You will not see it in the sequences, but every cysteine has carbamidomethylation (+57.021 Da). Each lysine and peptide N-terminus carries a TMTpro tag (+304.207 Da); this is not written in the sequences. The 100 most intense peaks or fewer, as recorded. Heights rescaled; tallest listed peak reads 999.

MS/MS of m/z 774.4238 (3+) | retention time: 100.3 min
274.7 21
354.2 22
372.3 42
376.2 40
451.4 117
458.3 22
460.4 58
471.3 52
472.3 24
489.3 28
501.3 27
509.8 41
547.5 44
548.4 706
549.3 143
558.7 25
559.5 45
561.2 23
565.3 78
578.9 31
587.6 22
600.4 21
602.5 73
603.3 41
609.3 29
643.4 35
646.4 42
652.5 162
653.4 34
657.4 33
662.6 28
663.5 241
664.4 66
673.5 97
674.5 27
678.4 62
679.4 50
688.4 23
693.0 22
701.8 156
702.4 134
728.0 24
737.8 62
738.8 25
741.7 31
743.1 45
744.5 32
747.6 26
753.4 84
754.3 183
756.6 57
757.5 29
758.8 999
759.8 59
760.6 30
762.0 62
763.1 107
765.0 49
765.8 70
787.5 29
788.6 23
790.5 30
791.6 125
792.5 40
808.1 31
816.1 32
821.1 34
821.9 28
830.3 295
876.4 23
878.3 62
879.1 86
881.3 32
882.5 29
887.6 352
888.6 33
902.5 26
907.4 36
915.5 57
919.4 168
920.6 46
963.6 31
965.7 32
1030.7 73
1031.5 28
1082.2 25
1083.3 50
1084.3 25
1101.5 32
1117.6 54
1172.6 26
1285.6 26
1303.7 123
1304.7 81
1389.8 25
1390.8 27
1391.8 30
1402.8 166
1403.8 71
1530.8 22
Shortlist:
- ALLANQDSGEVQQDPK (prob. 99%)
PTMs: only the fixed ones | Calculated mass: 2320.2520 Da | Mass error: -1.0 ppm | Explained intensity: 61% | Backbone bonds with an ion: 14 of 15 | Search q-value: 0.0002 | Protein match: Serine--tRNA ligase, mitochondrial (SARS2, Q9NP81) | Position in protein: 119-134 | Observed mass: 2320.250 Da | Stretches of unproven order: G9-E10
Peak assignments: b1 = 376.2, y1 = 451.4, b2 = 489.3, y2 = 548.4, y2 M+1 = 549.3, b3 = 602.5, b10(2+) = 652.5, y3 = 663.5, y3 M+1 = 664.4, b4 = 673.5, b4 M+1 = 674.5, b11(2+) = 701.8, y11-H2O(2+) = 758.8, b5 = 787.5, y4 = 791.6, y4 M+1 = 792.5, b13(2+) = 830.3, b14(2+) = 887.6, y5-NH3 = 902.5, b6 = 915.5, y5 = 919.4, y5 M+1 = 920.6, b7 = 1030.7, b7 M+1 = 1031.5, b8 = 1117.6, b10 = 1303.7, b10 M+1 = 1304.7, b11 = 1402.8, b11 M+1 = 1403.8, b12 = 1530.8

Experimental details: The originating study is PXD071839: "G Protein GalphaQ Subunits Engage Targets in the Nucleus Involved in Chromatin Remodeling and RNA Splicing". In terms of species, the sample is from Homo sapiens. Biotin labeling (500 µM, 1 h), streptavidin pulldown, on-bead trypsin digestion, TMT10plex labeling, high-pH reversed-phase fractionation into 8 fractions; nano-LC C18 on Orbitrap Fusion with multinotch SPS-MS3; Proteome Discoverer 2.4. Sample conditions: strain: HEK293A; material: cells; extract: streptavidin pulldown of biotinylated proteins; multiplexed conditions: Galphaq(Q209L)-TurboID, Galphaq(wild type)-TurboID, TurboID-CaaX control. The peptides come from proteins digested with trypsin. The peptide ions were fragmented by CID; the mass spectrometer was Orbitrap Fusion. MS2 resolution: low (0.5 m/z tolerance).